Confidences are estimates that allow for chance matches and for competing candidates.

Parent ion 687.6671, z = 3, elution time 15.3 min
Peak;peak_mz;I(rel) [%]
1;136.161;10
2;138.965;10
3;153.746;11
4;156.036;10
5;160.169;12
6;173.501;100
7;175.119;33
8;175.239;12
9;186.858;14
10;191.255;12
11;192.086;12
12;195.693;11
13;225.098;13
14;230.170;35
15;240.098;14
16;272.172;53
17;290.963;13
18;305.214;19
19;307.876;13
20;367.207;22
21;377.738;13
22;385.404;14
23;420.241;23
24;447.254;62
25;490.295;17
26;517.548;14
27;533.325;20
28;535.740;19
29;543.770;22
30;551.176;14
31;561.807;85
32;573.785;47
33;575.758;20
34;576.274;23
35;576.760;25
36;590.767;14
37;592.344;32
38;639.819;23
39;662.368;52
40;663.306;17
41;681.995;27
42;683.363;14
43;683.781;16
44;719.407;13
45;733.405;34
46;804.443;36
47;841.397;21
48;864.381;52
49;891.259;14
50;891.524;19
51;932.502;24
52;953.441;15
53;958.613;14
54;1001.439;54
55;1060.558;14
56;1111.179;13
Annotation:
y1 +R	175.119
y5	576.274
y6 +S	663.306
y8 +SN	864.381
y9 +H	1001.439
b1 +[TMTpro]-D	420.241
b2 +L	533.325
b3 +E	662.368
b4 +A	733.405
b5 +A	804.443
b6 +Q	932.502
b7 +Q	1060.558
precursor-NH3³⁺	681.995
tag ion	305.214
Putative IDs:
* [TMTpro]-DLEAAQQHSNSSEQGR (confidence 99%)
Mods: a TMTpro tag on the N-terminus
Monoisotopic mass: 2059.9844 Da
Precursor mass error: -2.4 ppm
Explained intensity: 31%
Backbone bonds with an ion: 11 of 15
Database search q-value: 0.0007
Organism: Rattus norvegicus
Observed mass: 2059.979 Da

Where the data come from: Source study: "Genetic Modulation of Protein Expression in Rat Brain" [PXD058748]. The sample was taken from Rattus norvegicus. Conditions of this sample: material: whole brain. Digestion protease: trypsin. Fragment spectra were generated by HCD and measured on Orbitrap Fusion.